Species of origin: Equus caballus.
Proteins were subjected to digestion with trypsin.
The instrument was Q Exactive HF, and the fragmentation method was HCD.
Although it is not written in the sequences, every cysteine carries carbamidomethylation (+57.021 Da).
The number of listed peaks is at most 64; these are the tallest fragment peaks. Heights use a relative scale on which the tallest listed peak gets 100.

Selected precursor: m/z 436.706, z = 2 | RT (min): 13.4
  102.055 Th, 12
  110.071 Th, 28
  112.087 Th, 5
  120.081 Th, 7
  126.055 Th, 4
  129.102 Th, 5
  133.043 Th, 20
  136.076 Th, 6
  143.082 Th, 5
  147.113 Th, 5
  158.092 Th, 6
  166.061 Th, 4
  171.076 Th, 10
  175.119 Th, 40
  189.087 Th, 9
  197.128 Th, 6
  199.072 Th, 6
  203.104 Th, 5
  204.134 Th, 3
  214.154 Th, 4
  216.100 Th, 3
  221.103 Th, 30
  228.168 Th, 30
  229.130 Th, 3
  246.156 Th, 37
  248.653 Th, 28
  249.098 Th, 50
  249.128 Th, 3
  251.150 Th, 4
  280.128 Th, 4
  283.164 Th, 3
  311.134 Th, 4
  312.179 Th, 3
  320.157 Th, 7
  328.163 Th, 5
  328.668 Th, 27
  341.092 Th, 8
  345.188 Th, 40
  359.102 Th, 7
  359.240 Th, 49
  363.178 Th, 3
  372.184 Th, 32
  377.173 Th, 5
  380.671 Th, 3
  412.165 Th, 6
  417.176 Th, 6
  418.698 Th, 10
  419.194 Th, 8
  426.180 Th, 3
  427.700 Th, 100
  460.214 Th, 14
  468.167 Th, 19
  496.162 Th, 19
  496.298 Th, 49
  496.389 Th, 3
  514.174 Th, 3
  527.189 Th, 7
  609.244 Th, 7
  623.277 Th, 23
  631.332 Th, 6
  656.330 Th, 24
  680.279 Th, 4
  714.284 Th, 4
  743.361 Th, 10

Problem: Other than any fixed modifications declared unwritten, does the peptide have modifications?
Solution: No, there is none to report.

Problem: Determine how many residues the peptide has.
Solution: A total of 7 residues.

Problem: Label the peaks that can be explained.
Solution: 175.119 (y1), 312.179 (y2), 496.298 (y4), 248.653 (y4++), 656.330 (y5), 328.668 (y5++), 158.092 (y1-NH3), 320.157 (y5-NH3++), 377.173 (y6-H2O++), 199.072 (b2-H2O), 359.102 (b3-H2O), 680.279 (b6-H2O), 189.087 (a2), 427.700 (precursor-H2O++), 110.071 (H immonium), 112.087 (R-NH3 immonium), 133.043 (C(cam) immonium)

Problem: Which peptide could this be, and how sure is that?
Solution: TDCALHR
Estimated confidence: 85%
Other candidates: none